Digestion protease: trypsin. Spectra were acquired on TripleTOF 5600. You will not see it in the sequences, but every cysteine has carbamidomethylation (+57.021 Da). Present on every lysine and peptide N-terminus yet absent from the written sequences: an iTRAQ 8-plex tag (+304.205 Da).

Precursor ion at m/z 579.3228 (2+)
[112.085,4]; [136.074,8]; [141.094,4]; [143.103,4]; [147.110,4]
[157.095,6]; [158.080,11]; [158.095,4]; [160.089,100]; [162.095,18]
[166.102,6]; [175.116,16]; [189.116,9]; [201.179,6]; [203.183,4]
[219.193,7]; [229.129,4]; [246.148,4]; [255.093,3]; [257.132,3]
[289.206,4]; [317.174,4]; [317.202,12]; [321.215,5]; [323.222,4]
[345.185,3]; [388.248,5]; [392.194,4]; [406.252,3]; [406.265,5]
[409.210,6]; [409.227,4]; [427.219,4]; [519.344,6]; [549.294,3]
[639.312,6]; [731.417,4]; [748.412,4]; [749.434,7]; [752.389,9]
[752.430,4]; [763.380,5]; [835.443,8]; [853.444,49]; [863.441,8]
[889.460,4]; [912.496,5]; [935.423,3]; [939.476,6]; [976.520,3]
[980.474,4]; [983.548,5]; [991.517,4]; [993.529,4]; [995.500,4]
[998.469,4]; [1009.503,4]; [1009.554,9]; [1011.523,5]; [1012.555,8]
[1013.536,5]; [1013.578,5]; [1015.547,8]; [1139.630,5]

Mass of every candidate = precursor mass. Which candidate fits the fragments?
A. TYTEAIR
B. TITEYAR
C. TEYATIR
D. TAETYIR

TITEYAR, choice B. b and y ions with a match: 4 for A, 9 for B, 4 for C and 4 for D.

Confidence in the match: almost certain, 99%
Ions assigned: immonium Y 136.074; y1-17 158.095; y1 175.116; y2-17 229.129; y3-17 392.194; b1 406.265; y3 409.227; b2 519.344; y5 639.312; b4-18 731.417; b4 749.434; y6 752.389; b5 912.496; b6 983.548